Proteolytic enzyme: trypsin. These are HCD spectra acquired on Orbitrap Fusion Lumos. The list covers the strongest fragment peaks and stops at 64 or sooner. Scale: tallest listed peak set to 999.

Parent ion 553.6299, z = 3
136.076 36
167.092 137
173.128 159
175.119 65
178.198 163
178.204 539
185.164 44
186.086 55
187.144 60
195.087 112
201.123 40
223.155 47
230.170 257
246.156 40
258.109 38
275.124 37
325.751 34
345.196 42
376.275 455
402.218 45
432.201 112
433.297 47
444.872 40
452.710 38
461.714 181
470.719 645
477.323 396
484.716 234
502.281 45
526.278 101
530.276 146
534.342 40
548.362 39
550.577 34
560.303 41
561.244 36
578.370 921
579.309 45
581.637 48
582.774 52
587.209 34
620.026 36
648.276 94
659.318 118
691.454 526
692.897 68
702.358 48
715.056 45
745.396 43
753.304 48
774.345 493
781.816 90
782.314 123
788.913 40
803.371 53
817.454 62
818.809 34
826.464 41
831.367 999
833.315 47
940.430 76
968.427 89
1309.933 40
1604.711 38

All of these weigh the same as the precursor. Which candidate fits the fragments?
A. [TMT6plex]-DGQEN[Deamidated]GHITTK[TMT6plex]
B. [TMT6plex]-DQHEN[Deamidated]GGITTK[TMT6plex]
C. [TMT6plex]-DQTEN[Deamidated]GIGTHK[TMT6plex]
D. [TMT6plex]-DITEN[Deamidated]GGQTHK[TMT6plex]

Option A: [TMT6plex]-DGQEN[Deamidated]GHITTK[TMT6plex]. b and y ions matched to peaks: 12 for A, 7 for B, 2 for C and 2 for D.

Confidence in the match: almost certain, 99%
Labelled peaks: 376.275 y1; 477.323 y2; 578.370 y3; 691.454 y4; 345.196 b1; 402.218 b2; 530.276 b3; 659.318 b4; 774.345 b5; 831.367 b6; 968.427 b7; 484.716 b7^2; 582.774 b9-18^2; 502.281 a3; 803.371 a6; 940.430 a7; 167.092 int(GH-28); 186.086 int(GQ); 195.087 int(GH); 258.109 int(QE); 230.170 whole tag